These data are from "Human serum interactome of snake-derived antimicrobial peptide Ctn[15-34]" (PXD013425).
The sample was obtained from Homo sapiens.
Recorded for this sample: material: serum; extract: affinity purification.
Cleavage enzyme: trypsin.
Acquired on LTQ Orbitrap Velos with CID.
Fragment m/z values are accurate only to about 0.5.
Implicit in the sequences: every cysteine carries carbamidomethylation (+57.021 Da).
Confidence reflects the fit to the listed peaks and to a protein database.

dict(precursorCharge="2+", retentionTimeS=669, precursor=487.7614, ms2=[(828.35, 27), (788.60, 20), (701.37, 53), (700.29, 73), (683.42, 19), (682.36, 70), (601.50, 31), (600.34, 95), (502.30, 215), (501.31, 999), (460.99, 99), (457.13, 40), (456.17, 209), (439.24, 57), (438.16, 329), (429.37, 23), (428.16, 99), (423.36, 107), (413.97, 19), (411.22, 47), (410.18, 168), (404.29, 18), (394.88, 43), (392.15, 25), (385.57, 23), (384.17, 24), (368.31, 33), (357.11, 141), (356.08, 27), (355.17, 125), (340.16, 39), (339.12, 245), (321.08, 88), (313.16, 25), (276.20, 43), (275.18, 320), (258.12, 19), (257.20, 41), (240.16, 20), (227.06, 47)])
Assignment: EGSTVPEKK
Conf.: 0.99
Close rivals: nothing close
Modified residues: none; Calculated mass: 973.5080 Da; Matched intensity: 59%; Backbone bonds with an ion: 7 of 8; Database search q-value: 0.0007; Neutral mass: 973.508 Da; Order not fixed by the main ion series: S3-T4
Peaks accounted for: 257.20: y2-H2O | 275.18: y2 | 357.11: b4-H2O | 394.88: y7++ | 404.29: y3 | 423.36: y8++ | 456.17: b5-H2O | 457.13: b5-H2O iso1 | 501.31: y4 | 502.30: y4 iso1 | 600.34: y5 | 601.50: y5 iso1 | 682.36: b7-H2O | 700.29: b7 | 828.35: b8